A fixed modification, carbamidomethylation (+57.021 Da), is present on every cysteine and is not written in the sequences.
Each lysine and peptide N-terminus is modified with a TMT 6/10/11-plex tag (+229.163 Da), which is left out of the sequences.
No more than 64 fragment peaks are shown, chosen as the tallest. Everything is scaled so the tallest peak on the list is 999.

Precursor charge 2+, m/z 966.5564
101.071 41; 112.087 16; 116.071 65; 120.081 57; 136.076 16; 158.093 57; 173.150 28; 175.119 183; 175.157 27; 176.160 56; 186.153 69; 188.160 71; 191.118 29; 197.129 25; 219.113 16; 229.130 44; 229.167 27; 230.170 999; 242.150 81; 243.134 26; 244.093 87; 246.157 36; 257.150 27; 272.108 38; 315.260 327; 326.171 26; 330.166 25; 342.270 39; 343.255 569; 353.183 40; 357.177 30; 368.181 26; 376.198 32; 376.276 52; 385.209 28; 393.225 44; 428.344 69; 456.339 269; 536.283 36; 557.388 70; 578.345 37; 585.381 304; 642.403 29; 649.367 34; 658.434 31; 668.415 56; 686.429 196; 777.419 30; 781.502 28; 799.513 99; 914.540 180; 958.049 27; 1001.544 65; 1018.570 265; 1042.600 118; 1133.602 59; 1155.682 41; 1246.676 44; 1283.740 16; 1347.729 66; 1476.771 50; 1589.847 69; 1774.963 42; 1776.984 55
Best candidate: LLETIDQLQLE(+14.02)FAR
Probability: 90%
PTMs: methylation on E11 | Share of listed intensity explained: 87% | Bonds covered: 13 of 13 | Measured neutral mass: 1931.098 Da | Order not shown by the fragments: none
Peaks accounted for: 101.071 immonium Q | 112.087 immonium R-NH3 | 120.081 immonium F | 158.093 y1-NH3 | 175.119 y1 | 191.118 FA-CO internal | 219.113 FA internal | 229.130 y2-NH3 | 230.170 cleaved tag | 242.150 QL internal | 243.134 LE internal | 244.093 DQ internal | 246.157 y2 | 257.150 LE(+14.02) internal | 315.260 a1 | 330.166 TID internal | 343.255 b1 | 357.177 IDQ internal | 376.198 y3-NH3 | 385.209 QLE(+14.02) internal | 393.225 y3 | 428.344 a2 | 456.339 b2 | 536.283 y4 | 557.388 a3 | 585.381 b3 | 649.367 y5 | 658.434 a4 | 668.415 b4-H2O | 686.429 b4 | 777.419 y6 | 781.502 b5-H2O | 799.513 b5 | 914.540 b6 | 958.049 prec-NH3++ | 1001.544 y8-NH3 | 1018.570 y8 | 1042.600 b7 | 1133.602 y9 | 1155.682 b8 | 1246.676 y10 | 1283.740 b9 | 1347.729 y11 | 1476.771 y12 | 1589.847 y13

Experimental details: The sample analysed here came from Mus musculus. Recorded for this sample: strain: C57BL/6 background; material: tibialis anterior muscle; health: mixed: healthy and Duchenne muscular dystrophy models; time: 16 weeks of age; multiplexed genotypes: wild type, mdx, mdx52 (3 mice each); fraction: IEF fraction 35. The proteins had been digested by trypsin. The fragmentation method was HCD, and the measurements were made on Q Exactive.